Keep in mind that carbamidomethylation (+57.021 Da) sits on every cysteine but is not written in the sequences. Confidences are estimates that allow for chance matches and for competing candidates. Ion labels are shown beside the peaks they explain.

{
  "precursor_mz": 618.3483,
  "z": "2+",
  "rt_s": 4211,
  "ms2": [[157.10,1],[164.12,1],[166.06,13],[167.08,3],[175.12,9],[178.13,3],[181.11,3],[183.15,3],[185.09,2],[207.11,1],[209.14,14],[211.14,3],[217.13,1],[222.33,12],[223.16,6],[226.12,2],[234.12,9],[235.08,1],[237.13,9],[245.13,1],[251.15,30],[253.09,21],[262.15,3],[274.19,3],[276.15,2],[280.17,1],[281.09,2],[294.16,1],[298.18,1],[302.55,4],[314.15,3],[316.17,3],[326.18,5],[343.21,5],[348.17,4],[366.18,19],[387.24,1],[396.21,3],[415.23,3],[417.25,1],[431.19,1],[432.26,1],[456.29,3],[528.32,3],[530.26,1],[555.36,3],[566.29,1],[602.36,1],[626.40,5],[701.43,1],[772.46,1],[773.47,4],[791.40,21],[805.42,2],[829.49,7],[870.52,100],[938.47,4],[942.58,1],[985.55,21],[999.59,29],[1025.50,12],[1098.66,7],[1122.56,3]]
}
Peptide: no peptide assigned
Observed mass: 1234.682 Da

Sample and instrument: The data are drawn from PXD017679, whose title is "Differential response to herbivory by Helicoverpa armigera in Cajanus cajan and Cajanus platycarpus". Source organism: Cajanus cajan. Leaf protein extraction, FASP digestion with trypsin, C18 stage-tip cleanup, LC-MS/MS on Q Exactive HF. Sample conditions: material: leaf. Protease: trypsin. Source instrument: Q Exactive HF.